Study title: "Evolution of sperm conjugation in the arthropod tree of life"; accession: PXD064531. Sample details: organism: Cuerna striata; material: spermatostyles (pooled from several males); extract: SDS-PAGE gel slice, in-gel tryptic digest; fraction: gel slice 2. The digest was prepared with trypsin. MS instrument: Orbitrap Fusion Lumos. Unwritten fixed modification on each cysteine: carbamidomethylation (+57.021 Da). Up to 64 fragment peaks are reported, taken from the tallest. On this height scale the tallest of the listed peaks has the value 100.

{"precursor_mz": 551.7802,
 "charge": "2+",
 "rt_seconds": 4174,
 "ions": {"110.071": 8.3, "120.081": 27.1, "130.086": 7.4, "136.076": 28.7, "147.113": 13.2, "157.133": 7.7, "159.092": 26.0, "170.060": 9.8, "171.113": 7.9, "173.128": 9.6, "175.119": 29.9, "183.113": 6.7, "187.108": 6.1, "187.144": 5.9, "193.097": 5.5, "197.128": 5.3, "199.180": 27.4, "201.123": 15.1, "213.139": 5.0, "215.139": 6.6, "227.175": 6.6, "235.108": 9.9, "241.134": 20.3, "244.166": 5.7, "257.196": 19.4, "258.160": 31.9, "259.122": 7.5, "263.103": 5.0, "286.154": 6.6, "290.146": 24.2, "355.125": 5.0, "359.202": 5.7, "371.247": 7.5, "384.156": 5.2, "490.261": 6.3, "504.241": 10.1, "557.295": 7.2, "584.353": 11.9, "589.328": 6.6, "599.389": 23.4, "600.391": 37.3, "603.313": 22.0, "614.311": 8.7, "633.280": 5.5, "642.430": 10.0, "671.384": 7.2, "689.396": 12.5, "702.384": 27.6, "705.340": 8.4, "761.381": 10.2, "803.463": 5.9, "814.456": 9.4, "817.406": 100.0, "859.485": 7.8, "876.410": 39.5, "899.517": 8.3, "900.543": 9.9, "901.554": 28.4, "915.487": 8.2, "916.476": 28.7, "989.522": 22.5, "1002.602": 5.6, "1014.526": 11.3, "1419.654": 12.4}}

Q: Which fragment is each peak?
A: 817.406 is y7; 258.160 is a2; 175.119 is y1; 916.476 is y8; 702.384 is y6; 159.092 is imm. W; 290.146 is y2; 603.313 is y5; 504.241 is y4; 286.154 is b2

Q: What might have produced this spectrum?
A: WVDVVVDDR
Reliability: firm, 99%

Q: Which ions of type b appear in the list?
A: b2.